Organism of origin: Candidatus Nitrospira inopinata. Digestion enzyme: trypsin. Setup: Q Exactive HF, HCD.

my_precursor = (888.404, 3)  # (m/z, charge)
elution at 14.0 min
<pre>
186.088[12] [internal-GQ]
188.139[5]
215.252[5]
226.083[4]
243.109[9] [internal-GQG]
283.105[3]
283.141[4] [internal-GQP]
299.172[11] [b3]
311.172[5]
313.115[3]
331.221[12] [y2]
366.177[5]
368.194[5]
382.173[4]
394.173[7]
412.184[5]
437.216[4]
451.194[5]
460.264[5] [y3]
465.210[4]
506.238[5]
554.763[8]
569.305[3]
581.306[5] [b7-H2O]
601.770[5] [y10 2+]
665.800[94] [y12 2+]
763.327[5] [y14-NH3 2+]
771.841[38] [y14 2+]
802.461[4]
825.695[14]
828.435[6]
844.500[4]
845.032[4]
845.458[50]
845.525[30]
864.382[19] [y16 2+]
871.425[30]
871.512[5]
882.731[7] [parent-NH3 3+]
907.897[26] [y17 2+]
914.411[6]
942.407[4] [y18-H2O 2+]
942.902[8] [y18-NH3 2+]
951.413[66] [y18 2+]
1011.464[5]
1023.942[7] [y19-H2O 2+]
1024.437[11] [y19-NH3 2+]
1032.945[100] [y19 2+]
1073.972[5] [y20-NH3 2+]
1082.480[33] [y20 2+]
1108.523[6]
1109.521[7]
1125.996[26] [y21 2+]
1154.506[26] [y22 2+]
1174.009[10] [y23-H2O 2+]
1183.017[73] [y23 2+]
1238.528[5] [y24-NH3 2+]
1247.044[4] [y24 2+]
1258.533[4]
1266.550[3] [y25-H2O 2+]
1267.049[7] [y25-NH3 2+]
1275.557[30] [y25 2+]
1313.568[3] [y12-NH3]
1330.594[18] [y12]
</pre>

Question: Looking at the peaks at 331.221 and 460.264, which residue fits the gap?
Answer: Here the gap is 129.043, a match for glutamate (E) with its residue mass of 129.043.

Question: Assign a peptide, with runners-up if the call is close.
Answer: IGQGGSVYSSGQPDGAGTC(+57.02)HGTEERR
Assignment confidence: 99%